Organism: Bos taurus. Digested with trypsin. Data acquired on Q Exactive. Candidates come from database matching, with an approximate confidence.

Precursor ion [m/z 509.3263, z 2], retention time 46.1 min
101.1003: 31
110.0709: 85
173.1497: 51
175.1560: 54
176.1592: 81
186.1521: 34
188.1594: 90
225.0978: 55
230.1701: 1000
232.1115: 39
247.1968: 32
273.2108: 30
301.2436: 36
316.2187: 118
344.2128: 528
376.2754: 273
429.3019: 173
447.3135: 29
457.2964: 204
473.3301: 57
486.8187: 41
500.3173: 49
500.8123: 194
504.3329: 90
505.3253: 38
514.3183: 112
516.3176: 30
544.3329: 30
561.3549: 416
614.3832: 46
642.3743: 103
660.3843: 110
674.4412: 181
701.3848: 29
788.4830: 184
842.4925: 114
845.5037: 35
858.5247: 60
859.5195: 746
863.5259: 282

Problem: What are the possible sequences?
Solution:
#1 (+229.16)-GAVGGAK(+229.16), 95%

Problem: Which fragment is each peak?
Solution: intact tag at 230.1701 | y4+ at 561.3549 | y1+ at 376.2754 | b3+ at 457.2964 | prec-NH3++ at 500.8123 | a3+ at 429.3019 | b4+ at 514.3183 | b6+ at 642.3743 | y3+ at 504.3329 | prec-H2O++ at 500.3173 | a6+ at 614.3832 | y4-NH3+ at 544.3329 | y2+ at 447.3135

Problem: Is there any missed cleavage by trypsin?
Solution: Missed sites: 0.